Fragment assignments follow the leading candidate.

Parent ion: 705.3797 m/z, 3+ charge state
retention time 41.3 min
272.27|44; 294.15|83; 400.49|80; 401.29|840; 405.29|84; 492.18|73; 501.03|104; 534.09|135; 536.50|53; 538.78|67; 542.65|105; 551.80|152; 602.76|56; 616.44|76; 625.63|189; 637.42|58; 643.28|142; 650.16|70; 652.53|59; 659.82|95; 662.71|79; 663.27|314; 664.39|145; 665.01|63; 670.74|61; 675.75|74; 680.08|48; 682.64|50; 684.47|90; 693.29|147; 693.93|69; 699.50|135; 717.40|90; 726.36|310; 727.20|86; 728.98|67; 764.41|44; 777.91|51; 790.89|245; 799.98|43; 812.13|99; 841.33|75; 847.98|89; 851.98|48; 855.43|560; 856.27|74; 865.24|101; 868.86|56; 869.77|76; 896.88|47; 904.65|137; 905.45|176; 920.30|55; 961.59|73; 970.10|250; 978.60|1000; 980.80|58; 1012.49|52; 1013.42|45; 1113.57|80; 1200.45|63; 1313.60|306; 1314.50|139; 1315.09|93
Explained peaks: 405.29 = y3 +VMR, 534.09 = y4 +E, 663.27 = y5 +E, 865.24 = y7 +SD, 1012.49 = y8 +F, 1113.57 = y9 +T, 1200.45 = y10 +S, 1313.60 = y11 +L, 764.41 = y13 2+ +VD, 294.15 = b1 2+ +(tmt)-K(tmt), 401.29 = b3 2+ +VD, 551.80 = b6 2+ +LST, 625.63 = b7 2+ +F, 726.36 = b9 2+ +SD, 790.89 = b10 2+ +E, 855.43 = b11 2+ +E, 905.45 = b12 2+ +V, 616.44 = b7-H2O 2+, 659.82 = b8-H2O 2+, 717.40 = b9-H2O 2+, 961.59 = b13-H2O 2+, 699.50 = p-H2O 3+, 664.39 = y5 13C, 1314.50 = y11 13C
Ranking: {"(tmt)-K(tmt)VDLSTFSDEEVMR": "very strong"}
Modified residues: a TMT 6/10/11-plex tag on the N-terminus and a TMT 6/10/11-plex tag on K1 | Molecular formula: C86[13C]8H154N20[15N]2O30S | Calculated mass: 2113.1131 Da | Share of listed intensity explained: 53% | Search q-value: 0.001 | Protein: DNA-directed RNA polymerase subunit beta (rpoB, P0A8V4) | Protein's organism: Escherichia coli | Precursor neutral mass: 2113.117 Da | Cleavage: one end was not made by the enzyme

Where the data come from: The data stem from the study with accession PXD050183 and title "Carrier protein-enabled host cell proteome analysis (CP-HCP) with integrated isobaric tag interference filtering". The sample was obtained from Escherichia coli. Recorded for this sample: strain: DH5-alpha; material: cell lysate digest; medium: LB broth. Digestion protease: trypsin. MS2 spectra: CID, acquired on Orbitrap Fusion. The fragment scans are low resolution (about ±0.5 m/z).